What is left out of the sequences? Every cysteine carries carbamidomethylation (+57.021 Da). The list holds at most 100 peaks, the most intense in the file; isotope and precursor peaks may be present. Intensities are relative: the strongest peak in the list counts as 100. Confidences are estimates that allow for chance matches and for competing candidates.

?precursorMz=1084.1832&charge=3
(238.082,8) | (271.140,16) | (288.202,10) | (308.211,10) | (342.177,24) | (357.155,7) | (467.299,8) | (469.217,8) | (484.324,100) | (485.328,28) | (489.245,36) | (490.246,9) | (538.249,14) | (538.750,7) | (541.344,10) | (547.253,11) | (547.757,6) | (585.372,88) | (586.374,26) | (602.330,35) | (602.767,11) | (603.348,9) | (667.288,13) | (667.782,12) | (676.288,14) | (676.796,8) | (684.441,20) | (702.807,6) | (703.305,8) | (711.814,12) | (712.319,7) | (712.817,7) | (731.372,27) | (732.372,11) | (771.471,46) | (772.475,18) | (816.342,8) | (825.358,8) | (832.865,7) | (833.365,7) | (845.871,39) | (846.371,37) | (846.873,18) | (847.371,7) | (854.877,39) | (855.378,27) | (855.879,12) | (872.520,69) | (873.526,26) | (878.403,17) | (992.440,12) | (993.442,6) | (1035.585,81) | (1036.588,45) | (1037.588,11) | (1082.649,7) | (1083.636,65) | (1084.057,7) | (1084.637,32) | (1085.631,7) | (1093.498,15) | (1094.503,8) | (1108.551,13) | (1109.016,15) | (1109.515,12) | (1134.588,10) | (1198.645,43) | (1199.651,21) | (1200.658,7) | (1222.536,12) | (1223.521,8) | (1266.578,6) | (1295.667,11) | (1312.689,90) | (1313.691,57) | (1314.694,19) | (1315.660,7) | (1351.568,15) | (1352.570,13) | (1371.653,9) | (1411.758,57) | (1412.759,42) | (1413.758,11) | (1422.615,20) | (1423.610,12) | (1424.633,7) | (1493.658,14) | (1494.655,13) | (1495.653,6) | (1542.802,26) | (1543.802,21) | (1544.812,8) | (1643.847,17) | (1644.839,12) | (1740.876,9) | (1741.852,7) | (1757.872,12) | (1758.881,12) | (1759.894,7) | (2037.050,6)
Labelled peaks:
| m/z | ion |
|---|---|
| 288.202 | y2 +LR |
| 484.324 | y4 +PV |
| 585.372 | y5 +T |
| 684.441 | y6 +V |
| 771.471 | y7 +S |
| 872.520 | y8 +T |
| 1035.585 | y9 +Y |
| 1198.645 | y10 +Y |
| 1312.689 | y11 +N |
| 1411.758 | y12 +V |
| 1542.802 | y13 +M |
| 1643.847 | y14 +T |
| 357.155 | b3 +[+43.0058]-NQA |
| 467.299 | y4-NH3 |
| 1295.667 | y11-NH3 |
| 1740.876 | y15-NH3 |
| 485.328 | y4 13C |
| 586.374 | y5 13C |
| 772.475 | y7 13C |
| 873.526 | y8 13C |
| 1036.588 | y9 13C |
| 1037.588 | y9 13C2 |
| 1199.651 | y10 13C |
| 1200.658 | y10 13C2 |
| 1313.691 | y11 13C |
| 1314.694 | y11 13C2 |
| 1412.759 | y12 13C |
| 1413.758 | y12 13C2 |
| 1543.802 | y13 13C |
| 1544.812 | y13 13C2 |
| 1644.839 | y14 13C |
Likeliest peptide: [+43.0058]-NQAFIEMNTEEAANTMVNYYTSVTPVLR via the M+1 peak
Probability: 0.75
Not ruled out: [+43.0058]-NQ[+0.9840]AFIEMNTEEAANTMVNYYTSVTPVLR (confidence 0.05); [+43.0058]-NQAFIEMN[+0.9840]TEEAANTMVNYYTSVTPVLR (confidence 0.05)
Source protein: Polypyrimidine tract-binding protein 1 (PTBP1, P26599); Protein positions: 95-122

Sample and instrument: Sample species: Homo sapiens. Proteins were cut into peptides with trypsin. How were the ions fragmented? By HCD.